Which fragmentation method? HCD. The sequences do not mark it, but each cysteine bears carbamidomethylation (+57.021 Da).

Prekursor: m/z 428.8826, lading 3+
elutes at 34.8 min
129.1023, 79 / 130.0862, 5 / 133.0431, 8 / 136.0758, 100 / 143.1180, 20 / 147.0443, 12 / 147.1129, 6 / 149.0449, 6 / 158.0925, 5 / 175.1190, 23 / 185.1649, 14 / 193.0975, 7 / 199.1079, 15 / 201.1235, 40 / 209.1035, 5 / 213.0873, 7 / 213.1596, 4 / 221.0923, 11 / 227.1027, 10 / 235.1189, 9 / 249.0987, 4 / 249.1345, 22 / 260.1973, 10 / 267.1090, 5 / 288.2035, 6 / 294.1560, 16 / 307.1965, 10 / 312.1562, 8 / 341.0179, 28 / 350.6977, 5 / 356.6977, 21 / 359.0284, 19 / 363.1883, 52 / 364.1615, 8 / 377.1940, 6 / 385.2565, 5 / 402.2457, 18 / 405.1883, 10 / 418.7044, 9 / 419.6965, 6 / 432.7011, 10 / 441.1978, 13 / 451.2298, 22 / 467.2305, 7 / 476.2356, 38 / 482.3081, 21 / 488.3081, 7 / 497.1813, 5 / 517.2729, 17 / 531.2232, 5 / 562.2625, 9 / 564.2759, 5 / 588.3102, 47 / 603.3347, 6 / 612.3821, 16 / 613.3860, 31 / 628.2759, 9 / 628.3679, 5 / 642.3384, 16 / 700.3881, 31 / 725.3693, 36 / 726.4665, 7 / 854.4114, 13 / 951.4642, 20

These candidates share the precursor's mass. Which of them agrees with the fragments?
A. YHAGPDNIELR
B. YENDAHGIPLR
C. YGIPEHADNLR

Option C: YGIPEHADNLR. Compare the matched b and y ions: 2 for A, 3 for B and 11 for C.

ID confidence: 99%
Fragment annotation: 136.0758 [imm. Y], 158.0925 [y1-NH3], 175.1190 [y1], 193.0975 [a2], 221.0923 [b2], 288.2035 [y2], 363.1883 [y6^2], 364.1615 [PEH internal], 402.2457 [y3], 418.7044 [y7-H2O^2], 467.2305 [y8-H2O^2], 476.2356 [y8^2], 517.2729 [y4], 588.3102 [y5], 725.3693 [y6], 854.4114 [y7], 951.4642 [y8]